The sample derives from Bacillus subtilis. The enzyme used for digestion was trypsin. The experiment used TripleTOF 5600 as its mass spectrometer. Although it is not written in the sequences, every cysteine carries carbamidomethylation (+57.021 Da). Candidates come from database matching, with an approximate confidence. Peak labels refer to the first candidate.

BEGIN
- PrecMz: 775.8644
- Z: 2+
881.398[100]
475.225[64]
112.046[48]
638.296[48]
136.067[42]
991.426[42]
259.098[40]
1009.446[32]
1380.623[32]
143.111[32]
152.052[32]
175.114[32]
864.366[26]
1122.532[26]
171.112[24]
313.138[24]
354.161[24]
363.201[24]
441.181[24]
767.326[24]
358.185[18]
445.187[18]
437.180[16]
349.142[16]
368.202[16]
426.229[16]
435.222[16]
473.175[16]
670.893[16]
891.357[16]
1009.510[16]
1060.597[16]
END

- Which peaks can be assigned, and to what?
  y4 at 475.225 | y5 +Y at 638.296 | y6 +E at 767.326 | y7 +N at 881.398 | y8 +Q at 1009.446 | y9 +L at 1122.532 | y11 +EE at 1380.623 | b2 +AV at 171.112 | y7-NH3 at 864.366 | y8-H2O at 991.426

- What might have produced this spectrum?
  AVEELQNEYGQDR
Certainty: 0.99
Runners-up: none in contention

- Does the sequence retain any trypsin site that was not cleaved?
  No missed cleavages.

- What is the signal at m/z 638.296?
  Ion: y5. m/z: 638.296. Corresponds to the last 5 residues (YGQDR), charge 1+.

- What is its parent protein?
  Peptidase T (pepT, P55179), residues 300 to 312.